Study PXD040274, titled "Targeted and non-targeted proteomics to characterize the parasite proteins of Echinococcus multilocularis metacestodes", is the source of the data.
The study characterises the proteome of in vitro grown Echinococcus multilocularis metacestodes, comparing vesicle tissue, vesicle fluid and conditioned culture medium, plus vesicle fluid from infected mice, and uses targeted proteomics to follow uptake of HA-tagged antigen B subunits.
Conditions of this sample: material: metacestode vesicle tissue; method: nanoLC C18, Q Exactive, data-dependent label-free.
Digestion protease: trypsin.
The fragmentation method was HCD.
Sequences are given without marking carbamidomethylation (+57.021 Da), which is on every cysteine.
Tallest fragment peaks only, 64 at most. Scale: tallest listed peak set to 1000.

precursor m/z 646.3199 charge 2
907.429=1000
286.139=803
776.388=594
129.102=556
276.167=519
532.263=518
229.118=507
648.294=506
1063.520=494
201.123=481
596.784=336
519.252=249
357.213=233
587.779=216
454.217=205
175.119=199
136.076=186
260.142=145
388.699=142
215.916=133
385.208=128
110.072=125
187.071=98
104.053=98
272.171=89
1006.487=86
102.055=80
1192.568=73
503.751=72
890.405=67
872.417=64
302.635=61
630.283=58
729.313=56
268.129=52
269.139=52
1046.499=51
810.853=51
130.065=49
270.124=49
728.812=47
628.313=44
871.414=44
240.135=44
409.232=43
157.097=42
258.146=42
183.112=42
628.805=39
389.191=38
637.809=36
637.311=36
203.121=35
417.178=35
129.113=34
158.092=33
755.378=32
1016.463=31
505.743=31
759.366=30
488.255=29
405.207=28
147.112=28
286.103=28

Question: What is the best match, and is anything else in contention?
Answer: VEGVMKENETR
Estimated probability: 0.99
Other candidates: none found

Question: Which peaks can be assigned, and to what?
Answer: immonium E 102.055; immonium M 104.053; internal GV-CO 129.102; immonium R 129.113; internal GV 157.097; y1-NH3+ 158.092; y1+ 175.119; internal EG 187.071; a2+ 201.123; b2+ 229.118; a3+ 258.146; internal MK 260.142; b3-H2O+ 268.129; y2+ 276.167; b3+ 286.139; a4+ 357.213; b4+ 385.208; y6++ 388.699; y3+ 405.207; internal EGVM 417.178; y7++ 454.217; internal VMKE 488.255; y8++ 503.751; y4+ 519.252; y9++ 532.263; y10-H2O++ 587.779; y10++ 596.784; y5-H2O+ 630.283; precursor-H2O++ 637.311; precursor-NH3++ 637.809; y5+ 648.294; b7-H2O+ 755.378; y6-NH3+ 759.366; y6+ 776.388; y7-NH3+ 890.405; y7+ 907.429; b9+ 1016.463; y9-NH3+ 1046.499; y9+ 1063.520; y10+ 1192.568

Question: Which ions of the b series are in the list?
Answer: b2, b3, b4 and b9.

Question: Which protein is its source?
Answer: Tubulin--tyrosine ligase-like protein 9 (EmuJ_001013400, A0A068YGG9), residues 446 to 456.